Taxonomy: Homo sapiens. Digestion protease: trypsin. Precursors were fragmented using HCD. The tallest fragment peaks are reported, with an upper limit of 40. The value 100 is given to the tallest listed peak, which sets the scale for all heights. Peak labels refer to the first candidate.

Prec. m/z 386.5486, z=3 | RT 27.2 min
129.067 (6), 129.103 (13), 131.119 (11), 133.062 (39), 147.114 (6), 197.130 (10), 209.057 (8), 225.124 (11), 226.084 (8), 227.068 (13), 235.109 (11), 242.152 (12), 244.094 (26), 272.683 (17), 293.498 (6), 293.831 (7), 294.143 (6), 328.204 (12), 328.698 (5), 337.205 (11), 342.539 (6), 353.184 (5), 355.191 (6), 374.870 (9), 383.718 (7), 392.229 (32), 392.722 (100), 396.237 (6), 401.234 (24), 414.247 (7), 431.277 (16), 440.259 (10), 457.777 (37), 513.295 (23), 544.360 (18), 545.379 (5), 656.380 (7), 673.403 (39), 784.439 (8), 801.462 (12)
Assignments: y1 = 147.114 | y3 = 431.277 | y4 = 544.360 | y4 2+ = 272.683 | y5 = 673.403 | y5 2+ = 337.205 | y6 = 801.462 | y6 2+ = 401.234 | y7 2+ = 457.777 | b2 = 244.094 | y1-H2O = 129.103 | y3-NH3 = 414.247 | y5-NH3 = 656.380 | y5-H2O 2+ = 328.204 | y6-NH3 = 784.439 | y6-H2O 2+ = 392.229 | y6-NH3 2+ = 392.722 | y8-NH3 2+ = 513.295 | b2-H2O = 226.084 | b2-NH3 = 227.068 | int. QL = 242.152
Peptide: DQLQEIRQK, probability 0.99
Mass error: +3.4 ppm
Share of listed intensity explained: 72%
Backbone bonds with an ion: 6 of 8
Neutral mass: 1156.624 Da